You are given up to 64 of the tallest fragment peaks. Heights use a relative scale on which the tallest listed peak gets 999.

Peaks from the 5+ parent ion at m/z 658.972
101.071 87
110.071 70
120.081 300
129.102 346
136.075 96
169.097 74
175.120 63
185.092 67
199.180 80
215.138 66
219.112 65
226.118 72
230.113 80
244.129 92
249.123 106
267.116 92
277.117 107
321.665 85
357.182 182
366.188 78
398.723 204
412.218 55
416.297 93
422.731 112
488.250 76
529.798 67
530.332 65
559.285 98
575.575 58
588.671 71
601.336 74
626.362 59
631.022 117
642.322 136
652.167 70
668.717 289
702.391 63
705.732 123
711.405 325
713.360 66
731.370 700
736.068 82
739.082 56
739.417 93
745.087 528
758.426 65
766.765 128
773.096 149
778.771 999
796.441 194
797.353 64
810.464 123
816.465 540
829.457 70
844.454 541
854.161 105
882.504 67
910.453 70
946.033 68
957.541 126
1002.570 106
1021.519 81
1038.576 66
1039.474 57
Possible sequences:
  KDPAFTALLTTQLQVQREIVNKHNELRK, probability 0.90
Modified residues: none
Chemical formula: C145H244N44O43
Matched intensity: 78%
Measured neutral mass: 3289.824 Da
Ion assignments: 778.771 y19 3+, 731.370 b7, 844.454 b8, 816.465 y20 3+, 745.087 y18 3+, 129.102 y1-H2O, 711.405 y17 3+, 120.081 imm. F, 668.717 y16 3+, 398.723 y6 2+, 796.441 y6, 357.182 b7-H2O 2+, 642.322 b6-H2O, 957.541 b9, 631.022 y15 3+, 422.731 b8 2+, 1002.570 y16 2+, 249.123 internal-FT, 854.161 y21 3+, 559.285 b5, 416.297 y3, 244.129 b2, 101.071 imm. Q, 321.665 b6-H2O 2+, 230.113 internal-TQ, 366.188 b7 2+, 488.250 internal-PAFTA, 169.097 internal-PA, 601.336 internal-PAFTAL, 226.118 b2-H2O, 110.071 imm. H, 946.033 y15 2+, 529.798 b10 2+, 1038.576 y8, 713.360 b7-H2O, 215.138 internal-LT, 219.112 internal-AF, 412.218 b4

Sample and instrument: The origin of the sample is Homo sapiens. The sample: material: ejaculated spermatozoa. Ion dissociation was performed by HCD.